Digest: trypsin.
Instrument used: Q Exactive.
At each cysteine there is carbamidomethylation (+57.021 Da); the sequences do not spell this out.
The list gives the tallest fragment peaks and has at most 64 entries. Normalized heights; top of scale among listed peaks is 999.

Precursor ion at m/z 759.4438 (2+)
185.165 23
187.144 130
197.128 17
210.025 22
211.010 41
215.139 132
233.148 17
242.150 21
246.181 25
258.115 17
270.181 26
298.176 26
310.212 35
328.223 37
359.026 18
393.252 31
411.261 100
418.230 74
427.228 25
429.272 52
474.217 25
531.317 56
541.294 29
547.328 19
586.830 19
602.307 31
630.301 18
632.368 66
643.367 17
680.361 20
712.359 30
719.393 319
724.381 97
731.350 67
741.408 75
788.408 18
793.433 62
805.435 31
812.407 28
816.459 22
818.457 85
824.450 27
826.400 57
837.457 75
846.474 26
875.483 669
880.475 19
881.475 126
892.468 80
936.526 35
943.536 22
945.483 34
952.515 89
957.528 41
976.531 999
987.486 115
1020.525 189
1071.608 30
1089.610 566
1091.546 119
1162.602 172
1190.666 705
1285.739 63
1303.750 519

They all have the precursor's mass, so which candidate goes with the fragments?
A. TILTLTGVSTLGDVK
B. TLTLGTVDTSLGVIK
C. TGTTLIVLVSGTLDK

Which one? A, TILTLTGVSTLGDVK. The matched b and y ions number 14 for A, 4 for B and 1 for C.

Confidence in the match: confident
Ion assignments: y2 at 246.18, y4 at 418.23, y5 at 531.32, y6 at 632.37, y7 at 719.39, y8 at 818.46, y9 at 875.48, y10 at 976.53, y11 at 1089.61, y12 at 1190.67, y13 at 1303.75, b2 at 215.14, b3 at 328.22, b4 at 429.27, y11-H2O at 1071.61, y12-H2O(2+) at 586.83, y13-H2O at 1285.74, y13-H2O(2+) at 643.37, b2-H2O at 197.13, b3-H2O at 310.21, b4-H2O at 411.26, a2 at 187.14